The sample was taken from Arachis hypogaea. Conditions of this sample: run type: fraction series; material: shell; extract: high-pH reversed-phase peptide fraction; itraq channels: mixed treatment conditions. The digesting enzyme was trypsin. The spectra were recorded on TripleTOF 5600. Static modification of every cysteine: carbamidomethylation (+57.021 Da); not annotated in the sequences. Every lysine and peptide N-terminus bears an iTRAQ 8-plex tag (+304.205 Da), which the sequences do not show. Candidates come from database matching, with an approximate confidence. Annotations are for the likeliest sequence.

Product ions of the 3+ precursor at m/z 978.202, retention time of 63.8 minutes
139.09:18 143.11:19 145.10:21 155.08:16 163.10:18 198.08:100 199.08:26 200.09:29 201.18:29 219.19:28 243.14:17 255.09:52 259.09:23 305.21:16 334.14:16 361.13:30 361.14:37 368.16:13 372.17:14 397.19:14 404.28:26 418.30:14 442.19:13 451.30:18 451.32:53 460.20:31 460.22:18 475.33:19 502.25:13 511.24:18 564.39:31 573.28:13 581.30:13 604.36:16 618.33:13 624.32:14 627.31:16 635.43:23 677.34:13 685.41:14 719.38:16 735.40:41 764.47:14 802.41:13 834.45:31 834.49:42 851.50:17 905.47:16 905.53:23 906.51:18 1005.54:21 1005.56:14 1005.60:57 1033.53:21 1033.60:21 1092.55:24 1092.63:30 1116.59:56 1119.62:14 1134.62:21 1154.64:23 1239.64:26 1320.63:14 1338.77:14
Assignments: 451.32 (y1+ +K), 564.39 (y2+ +L), 635.43 (y3+ +A), 764.47 (y4+ +E), 851.50 (y5+ +S), 1005.60 (y7+ +PG), 1092.63 (y8+ +S), 404.28 (b1+ +V), 604.36 (b3+ +AE), 735.40 (b4+ +M), 1134.62 (b8+), 834.49 (y5-NH3+), 1005.54 (y16-H2O++), 1116.59 (b8-H2O+), 442.19 (int(PGSEA))
Plausible peptides:
  VAEMVAQTFGEILFSPGSEALK - 99%
Cleavages seen: 11 of 21; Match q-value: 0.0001; Order not fixed by the main ion series: A2-E3, V5-T8, F9-F14, P16-G17